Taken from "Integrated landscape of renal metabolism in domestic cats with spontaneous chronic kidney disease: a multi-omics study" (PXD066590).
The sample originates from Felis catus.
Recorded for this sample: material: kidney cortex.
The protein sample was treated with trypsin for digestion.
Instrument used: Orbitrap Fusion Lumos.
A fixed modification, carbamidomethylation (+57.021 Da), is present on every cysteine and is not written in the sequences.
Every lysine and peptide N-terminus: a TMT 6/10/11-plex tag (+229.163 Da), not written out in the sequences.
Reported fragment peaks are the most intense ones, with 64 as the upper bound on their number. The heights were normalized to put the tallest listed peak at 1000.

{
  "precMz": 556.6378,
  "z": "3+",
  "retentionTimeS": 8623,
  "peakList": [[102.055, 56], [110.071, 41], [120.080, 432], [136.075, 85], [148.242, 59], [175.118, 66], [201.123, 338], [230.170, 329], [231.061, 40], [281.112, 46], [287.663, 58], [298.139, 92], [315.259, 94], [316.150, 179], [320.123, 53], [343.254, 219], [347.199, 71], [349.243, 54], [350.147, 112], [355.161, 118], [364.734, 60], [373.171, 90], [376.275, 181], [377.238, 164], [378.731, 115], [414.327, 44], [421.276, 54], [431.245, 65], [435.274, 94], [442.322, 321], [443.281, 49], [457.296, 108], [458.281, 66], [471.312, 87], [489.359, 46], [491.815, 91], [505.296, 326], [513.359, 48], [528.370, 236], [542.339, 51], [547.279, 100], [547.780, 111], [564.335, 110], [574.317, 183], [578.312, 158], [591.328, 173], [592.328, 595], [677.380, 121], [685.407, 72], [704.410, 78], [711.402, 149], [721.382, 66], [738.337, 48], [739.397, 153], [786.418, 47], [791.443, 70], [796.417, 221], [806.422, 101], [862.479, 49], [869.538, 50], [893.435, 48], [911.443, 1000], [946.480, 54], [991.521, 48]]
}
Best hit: NSFVEASLSVVMR, 0.99
Matched intensity: 21%; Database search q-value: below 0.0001; Protein: All-trans-retinol 13,14-reductase (RETSAT, A0ABI7W0M5); Taxon: Felis catus
Matched peaks:
102.055 → Imm-E
120.080 → Imm-F
175.118 → y1
230.170 → intact tag
431.245 → b2
578.312 → b3
591.328 → y5
677.380 → b4
704.410 → y6
791.443 → y7
806.422 → b5
862.479 → y8
946.480 → b7-H2O
991.521 → y9